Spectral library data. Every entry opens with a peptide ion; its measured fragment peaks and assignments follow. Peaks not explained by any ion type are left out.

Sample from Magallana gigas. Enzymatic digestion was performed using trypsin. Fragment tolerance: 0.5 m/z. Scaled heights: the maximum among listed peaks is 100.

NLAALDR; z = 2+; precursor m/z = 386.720
175.11	20 = y1
200.09	31 = a2
228.15	37 = b2
299.25	21 = b3
329.61	14 = y6^2
342.20	24 = a4
378.09	75 = prec-H2O^2
403.23	12 = y3
474.26	32 = y4
545.26	100 = y5
546.22	6 = y5 13C
658.38	6 = y6
Confidence: good, 95%

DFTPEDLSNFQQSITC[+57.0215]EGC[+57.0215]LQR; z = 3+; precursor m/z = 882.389
576.29	16 = y4
633.36	19 = y5
740.55	25 = y12^2
814.07	66 = y13^2
818.49	31 = b7
870.73	85 = y14^2
914.56	51 = y15^2
922.43	23 = y7
1019.45	25 = b9
1020.59	18 = b9 13C
1023.44	64 = y8
1024.45	28 = y8 13C
1028.58	19 = y17^2
1141.72	100 = y19^2
1172.28	21 = b20^2
1223.58	17 = y10
Confidence: firm, 99%

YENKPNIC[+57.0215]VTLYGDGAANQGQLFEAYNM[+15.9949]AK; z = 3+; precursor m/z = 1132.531
642.32	30 = y5
713.33	72 = y6
836.86	34 = y15^2
842.32	83 = y7
843.42	41 = y7 13C
859.38	35 = b7
864.88	30 = y16^2
950.83	40 = y18^2
989.30	86 = y8
1032.67	67 = y19^2
1055.16	59 = b19^2
1083.23	28 = b20^2
1089.15	36 = y20^2
1102.42	100 = y9
1103.43	26 = y9 13C
1204.33	49 = b22^2
1230.58	53 = y10
1277.73	58 = b23^2
1287.53	80 = y11
1288.56	65 = y11 13C
1332.63	56 = b11
1333.73	55 = b11 13C
1341.96	26 = b24^2
1377.90	37 = b25^2
1415.67	33 = y12
1495.74	56 = b12
1496.69	46 = b12 13C
1529.65	38 = y13
1600.75	32 = y14
Confidence: firm, 99%